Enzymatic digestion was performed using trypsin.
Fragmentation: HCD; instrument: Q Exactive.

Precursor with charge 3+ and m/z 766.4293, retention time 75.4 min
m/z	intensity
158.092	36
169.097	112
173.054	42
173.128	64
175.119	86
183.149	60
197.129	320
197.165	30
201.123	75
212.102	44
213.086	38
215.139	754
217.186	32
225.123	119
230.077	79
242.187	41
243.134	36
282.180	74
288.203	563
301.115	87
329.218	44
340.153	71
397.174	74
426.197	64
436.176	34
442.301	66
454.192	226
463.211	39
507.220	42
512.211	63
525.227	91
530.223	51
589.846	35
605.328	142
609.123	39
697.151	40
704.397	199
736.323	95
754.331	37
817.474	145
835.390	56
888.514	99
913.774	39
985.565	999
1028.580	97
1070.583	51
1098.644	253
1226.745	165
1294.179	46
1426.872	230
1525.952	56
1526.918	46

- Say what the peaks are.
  [(175.119, "y1"), (288.203, "y2"), (605.328, "y5"), (704.397, "y6"), (817.474, "y7"), (888.514, "y8"), (985.565, "y9"), (1098.644, "y10"), (1226.745, "y11"), (1426.872, "y13"), (1525.952, "y14"), (243.134, "b2"), (158.092, "y1-NH3"), (225.123, "b2-H2O"), (340.153, "b3-H2O"), (397.174, "b4-H2O"), (454.192, "b5-H2O"), (525.227, "b6-H2O"), (754.331, "b8-H2O"), (215.139, "a2"), (169.097, "internal PA"), (173.054, "internal DG"), (173.128, "internal TV-CO"), (201.123, "internal TV"), (230.077, "internal DGG"), (242.187, "internal LK"), (282.180, "internal LPA"), (301.115, "internal DGGA"), (329.218, "internal SLK"), (442.301, "internal SLKL")]

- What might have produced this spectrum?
  EIDGGAQTVSLKLPAIVTTDLR
Reliability: 0.99
Runners-up: none found

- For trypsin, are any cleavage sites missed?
  Missed after K12; count 1.

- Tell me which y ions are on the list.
  y1, y2, y5, y6, y7, y8, y9, y10, y11, y13 and y14.

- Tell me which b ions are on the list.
  b2.

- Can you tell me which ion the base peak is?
  The peak at m/z 985.565 comes from y9, that is, the last 9 residues (PAIVTTDLR), charge 1+.